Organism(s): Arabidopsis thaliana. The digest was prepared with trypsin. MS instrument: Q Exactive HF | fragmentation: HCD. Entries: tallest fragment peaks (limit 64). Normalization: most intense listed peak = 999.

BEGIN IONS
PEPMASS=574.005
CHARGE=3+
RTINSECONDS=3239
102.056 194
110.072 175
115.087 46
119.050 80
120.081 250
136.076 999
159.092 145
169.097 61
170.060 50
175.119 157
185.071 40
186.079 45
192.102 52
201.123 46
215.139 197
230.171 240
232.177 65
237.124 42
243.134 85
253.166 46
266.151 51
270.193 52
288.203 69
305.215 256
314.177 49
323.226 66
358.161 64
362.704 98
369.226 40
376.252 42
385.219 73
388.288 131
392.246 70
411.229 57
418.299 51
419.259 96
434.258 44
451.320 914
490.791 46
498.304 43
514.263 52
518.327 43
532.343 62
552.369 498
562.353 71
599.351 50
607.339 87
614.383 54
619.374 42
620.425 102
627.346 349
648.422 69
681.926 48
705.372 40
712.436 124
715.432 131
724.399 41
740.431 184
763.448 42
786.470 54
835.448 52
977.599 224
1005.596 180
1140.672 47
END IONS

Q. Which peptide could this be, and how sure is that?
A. LEDLRIPPAYTK(+304.21) [99%]

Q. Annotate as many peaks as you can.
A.
ion	m/z
E immonium	102.056
Y immonium	136.076
internal PA	169.097
a2	215.139
b2	243.134
internal PPA	266.151
internal LR	270.193
intact tag	305.215
b5++	314.177
b3	358.161
internal DLR	385.219
y1	451.320
y6++	490.791
internal DLRI	498.304
internal EDLR	514.263
y2	552.369
a5	599.351
b5	627.346
y9++	681.926
a6	712.436
y3	715.432
b6	740.431
y4	786.470

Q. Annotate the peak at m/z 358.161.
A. The ion b3 gives the peak at m/z 358.161; it corresponds to the first 3 residues (LED), charge 1+.

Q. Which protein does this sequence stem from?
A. Ribulose bisphosphate carboxylase large chain (rbcL, O03042), residues 135 to 146; the same sequence is also encoded elsewhere (other genes: 1).

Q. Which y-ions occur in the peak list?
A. y1, y2, y3, y4, y6 and y9.

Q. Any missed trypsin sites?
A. 1; cleavage was missed after R5.